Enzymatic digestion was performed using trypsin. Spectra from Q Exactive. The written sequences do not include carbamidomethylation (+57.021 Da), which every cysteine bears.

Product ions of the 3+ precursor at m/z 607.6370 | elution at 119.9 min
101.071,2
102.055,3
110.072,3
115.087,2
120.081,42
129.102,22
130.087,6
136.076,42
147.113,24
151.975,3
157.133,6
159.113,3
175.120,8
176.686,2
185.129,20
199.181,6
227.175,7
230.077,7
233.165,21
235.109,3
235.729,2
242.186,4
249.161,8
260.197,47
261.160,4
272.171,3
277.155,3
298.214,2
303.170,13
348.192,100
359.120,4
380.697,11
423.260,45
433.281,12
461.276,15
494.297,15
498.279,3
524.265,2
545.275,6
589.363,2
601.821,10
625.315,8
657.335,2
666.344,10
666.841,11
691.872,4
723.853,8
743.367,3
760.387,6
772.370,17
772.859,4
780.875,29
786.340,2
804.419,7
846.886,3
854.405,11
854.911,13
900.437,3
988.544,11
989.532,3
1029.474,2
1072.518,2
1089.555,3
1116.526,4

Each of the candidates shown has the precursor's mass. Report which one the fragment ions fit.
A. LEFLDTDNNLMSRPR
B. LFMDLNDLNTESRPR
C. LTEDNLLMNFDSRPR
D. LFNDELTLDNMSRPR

D, i.e. LFNDELTLDNMSRPR. Matched b and y fragment ions: 3 for A, 5 for B, 3 for C and 12 for D.

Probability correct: 99%
Peak labels: 120.081 = imm(F), 780.875 = y13++, 233.165 = a2, 772.370 = y13-NH3++, 854.911 = y14++ 13C, 380.697 = y6++, 854.405 = y14++, 666.841 = y11++ 13C, 666.344 = y11++, 601.821 = y10++, 723.853 = y12++, 175.120 = y1, 545.275 = y9++, 760.387 = y6, 359.120 = int NDE, 261.160 = b2, 272.171 = y2, 102.055 = imm(E), 743.367 = y6-NH3, 1089.555 = y9, 498.279 = y4-NH3, 1072.518 = y9-NH3, 657.335 = y11-H2O++